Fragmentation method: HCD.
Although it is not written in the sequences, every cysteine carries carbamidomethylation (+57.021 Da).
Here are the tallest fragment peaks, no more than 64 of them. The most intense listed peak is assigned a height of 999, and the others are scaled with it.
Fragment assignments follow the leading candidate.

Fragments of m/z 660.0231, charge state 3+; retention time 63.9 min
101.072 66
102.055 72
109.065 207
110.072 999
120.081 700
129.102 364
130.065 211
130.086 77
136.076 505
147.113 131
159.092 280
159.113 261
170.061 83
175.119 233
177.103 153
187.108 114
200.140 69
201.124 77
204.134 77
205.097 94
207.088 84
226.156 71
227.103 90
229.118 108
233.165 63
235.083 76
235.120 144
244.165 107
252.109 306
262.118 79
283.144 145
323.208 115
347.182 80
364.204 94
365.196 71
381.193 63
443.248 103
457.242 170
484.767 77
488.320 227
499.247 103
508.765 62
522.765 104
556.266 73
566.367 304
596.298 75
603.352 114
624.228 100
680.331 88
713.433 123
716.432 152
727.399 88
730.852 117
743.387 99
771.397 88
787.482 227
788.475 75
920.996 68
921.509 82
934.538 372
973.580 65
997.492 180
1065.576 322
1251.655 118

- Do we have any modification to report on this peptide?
  No, none to report.

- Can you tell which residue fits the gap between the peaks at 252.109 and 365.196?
  The interval measures 113.087 and matches leucine or isoleucine (L/I), residue mass 113.084.

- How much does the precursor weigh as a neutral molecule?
  Neutral mass = 3 × (m/z − 1.00728) = 1977.047 Da.

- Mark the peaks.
  175.119: y1+; 488.320: y4+; 603.352: y5+; 716.432: y6+; 934.538: y8+; 1065.576: y9+; 1251.655: y10+; 743.387: y12++; 920.996: y15++; 252.109: b2+; 365.196: b3+; 727.399: b6+; 364.204: b6++; 457.242: b7++; 522.765: b8++; 596.298: b9++; 235.083: b2-NH3+; 347.182: b3-H2O+; 201.124: internal-SI; 226.156: internal-KP; 229.118: internal-LD; 235.120: internal-PH; 110.072: Imm-H; 120.081: Imm-F; 159.092: Imm-W

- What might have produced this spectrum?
  HNIKPHWMFALDSIIR [0.99]

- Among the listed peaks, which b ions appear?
  b2, b3, b6, b7, b8 and b9.